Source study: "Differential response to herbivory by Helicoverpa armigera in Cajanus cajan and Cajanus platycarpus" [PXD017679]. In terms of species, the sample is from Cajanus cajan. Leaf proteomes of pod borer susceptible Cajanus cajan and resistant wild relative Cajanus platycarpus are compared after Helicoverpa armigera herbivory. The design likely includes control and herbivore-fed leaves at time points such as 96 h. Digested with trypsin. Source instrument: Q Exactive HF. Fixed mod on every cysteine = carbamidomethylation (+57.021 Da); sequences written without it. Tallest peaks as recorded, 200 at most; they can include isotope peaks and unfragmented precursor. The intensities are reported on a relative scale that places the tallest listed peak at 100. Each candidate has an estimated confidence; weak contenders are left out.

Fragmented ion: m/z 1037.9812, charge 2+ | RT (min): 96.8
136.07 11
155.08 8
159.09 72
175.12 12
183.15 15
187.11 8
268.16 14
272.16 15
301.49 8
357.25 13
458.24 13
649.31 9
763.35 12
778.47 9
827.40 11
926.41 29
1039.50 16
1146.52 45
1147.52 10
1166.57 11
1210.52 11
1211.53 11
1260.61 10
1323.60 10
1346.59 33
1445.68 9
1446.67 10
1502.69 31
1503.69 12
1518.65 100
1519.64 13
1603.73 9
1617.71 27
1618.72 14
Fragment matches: 175.12 y(1), 649.31 y(5), 763.35 y(6), 926.41 y(7), 1346.59 y(10), 1518.65 y(12), 1617.71 y(13), 272.16 b(3), 458.24 b(4), 136.07 Imm-Y, 159.09 Imm-W, 1519.64 y(12) isotope, 1618.72 y(13) isotope
Best candidate: TGIWVGDCFIYNNSSWR
Certainty: 0.90
Not ruled out: none found
Share of listed intensity explained: 56%
Cleavages seen: 8 of 16
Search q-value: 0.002
Precursor neutral mass: 2073.948 Da
Residues whose order the peaks leave open: T1-I3, G6-D7, C8-I10, N13-W16